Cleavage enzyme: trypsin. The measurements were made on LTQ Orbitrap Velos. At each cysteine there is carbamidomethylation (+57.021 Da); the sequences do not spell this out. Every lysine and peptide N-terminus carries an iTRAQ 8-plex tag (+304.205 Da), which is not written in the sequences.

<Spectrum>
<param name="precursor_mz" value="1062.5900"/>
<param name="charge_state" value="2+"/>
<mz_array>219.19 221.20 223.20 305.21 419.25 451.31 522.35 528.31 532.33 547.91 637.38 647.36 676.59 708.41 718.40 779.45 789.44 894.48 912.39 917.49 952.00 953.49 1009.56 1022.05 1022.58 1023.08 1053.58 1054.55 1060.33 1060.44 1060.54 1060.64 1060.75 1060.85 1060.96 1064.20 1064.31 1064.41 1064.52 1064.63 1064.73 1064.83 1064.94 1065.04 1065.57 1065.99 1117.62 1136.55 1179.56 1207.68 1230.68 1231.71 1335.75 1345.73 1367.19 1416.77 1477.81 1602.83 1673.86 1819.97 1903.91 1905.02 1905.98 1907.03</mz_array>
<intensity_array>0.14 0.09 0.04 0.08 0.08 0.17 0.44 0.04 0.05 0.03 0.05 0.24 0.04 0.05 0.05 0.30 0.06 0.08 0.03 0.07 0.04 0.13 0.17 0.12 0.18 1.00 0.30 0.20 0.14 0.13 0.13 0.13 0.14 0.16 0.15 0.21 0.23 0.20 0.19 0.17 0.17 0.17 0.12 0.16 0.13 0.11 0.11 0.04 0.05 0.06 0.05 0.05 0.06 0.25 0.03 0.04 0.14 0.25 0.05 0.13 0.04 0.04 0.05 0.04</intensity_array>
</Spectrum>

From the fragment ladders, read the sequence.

Precursor neutral mass is 2123.165 Da (m/z 1062.5900, charge state 2+).

y series, C-terminal residue first, counted from water plus a proton (19.018):
y1 451.31: +432.29 = K(+304.21)
y2 522.35: +71.04 = A
y3 637.38: +115.03 = D
y4 708.41: +71.03 = A
y5 779.45: +71.04 = A
y6 894.48: +115.03 = D
y? 1207.68: +313.20 = an unresolved gap
y? 1335.75: +128.07 = Q
y? 1477.81: +142.06 = a mass that would fit A + A
Subtract the last y ion from the whole peptide (MH+): 646.36 = an unresolved gap

Take a proton (1.007) as the start and read the b series from the N-terminus:
b1 419.25: +418.24 = N with the terminal +304.21
b2 532.33: +113.08 = L/I
b3 647.36: +115.03 = D
b4 718.40: +71.04 = A
b5 789.44: +71.04 = A
b6 917.49: +128.05 = Q
b8 1117.62: +200.13 = a mass that would fit L/I + S, or T + V
b10 1345.73: +228.11 = a mass that would fit D + L/I, or E + V, or M + P
b11 1416.77: +71.04 = A
b? 1602.83: +186.06 = a mass that would fit W, or A + D, or E + G
b? 1673.86: +71.03 = A
Subtract the last b ion from the whole peptide (MH+, less water): 432.30 = K(+304.21)

Between the cleavages of b 1117.62 and y 894.48, by the precursor mass: 113.08 = L/I

Together the steps give NLDAAQ[gap 200.13]LDAADAK, with each open stretch written as its mass. Leu and Ile weigh the same, so both are written L.

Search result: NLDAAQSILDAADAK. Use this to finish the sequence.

- SI: calculated 200.116, observed 200.13
Whole peptide: calculated 2123.168 Da, measured 2123.165.

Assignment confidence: 99%
Ion assignments: 419.25 b1; 451.31 y1; 522.35 y2; 532.33 b2; 637.38 y3; 647.36 b3; 708.41 y4; 718.40 b4; 779.45 y5; 789.44 b5; 894.48 y6; 917.49 b6; 1053.58 precursor-H2O++; 1117.62 b8; 1207.68 y9; 1230.68 b9; 1335.75 y10; 1345.73 b10; 1416.77 b11; 1477.81 y12; 1602.83 b13; 1673.86 b14